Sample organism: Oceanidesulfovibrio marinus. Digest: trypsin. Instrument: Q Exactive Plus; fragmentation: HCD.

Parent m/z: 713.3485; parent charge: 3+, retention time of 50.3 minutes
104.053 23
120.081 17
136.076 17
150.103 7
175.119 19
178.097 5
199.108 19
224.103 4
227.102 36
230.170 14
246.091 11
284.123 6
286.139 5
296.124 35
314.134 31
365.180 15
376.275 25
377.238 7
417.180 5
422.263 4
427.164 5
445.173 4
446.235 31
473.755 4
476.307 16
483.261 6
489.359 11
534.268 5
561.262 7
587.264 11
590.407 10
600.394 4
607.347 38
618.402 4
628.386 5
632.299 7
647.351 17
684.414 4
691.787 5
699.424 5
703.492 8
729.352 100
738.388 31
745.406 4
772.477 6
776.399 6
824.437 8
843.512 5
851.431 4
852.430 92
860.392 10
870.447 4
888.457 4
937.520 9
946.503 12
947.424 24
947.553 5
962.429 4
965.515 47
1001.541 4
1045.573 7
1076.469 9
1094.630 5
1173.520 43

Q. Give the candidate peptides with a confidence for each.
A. [TMT6plex]-FVMMNLPESMPADAAER
Conf.: 99%

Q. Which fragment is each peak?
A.
y1 +R: 175.119
y4 +AAE: 446.235
y5 +D: 561.262
y6 +A: 632.299
y7 +P: 729.352
y7 2+: 365.180
y8 +M: 860.392
y9 +S: 947.424
y10 +E: 1076.469
y11 +P: 1173.520
y11 2+: 587.264
b1 +[TMT6plex]-F: 377.238
b2 +V: 476.307
b3 +M: 607.347
b4 +M: 738.388
b5 +N: 852.430
b6 +L: 965.515
a5: 824.437
a6: 937.520
int PE-CO: 199.108
int PE: 227.102
int MN: 246.091
int PAD: 284.123
int PES-H2O: 296.124
int PES: 314.134
int PESM: 445.173
imm(M): 104.053
imm(F): 120.081
intact tag: 230.170

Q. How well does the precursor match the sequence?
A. A theoretical m/z of 713.3476 puts the error at +1.3 ppm.

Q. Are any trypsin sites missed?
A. None were missed.

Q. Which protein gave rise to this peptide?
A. Valine--tRNA ligase (valS, A0ABX6NJ08), residues 593 to 609.

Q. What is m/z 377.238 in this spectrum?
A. Ion b1 is the peak at m/z 377.238: the first residue (F), charge 1+.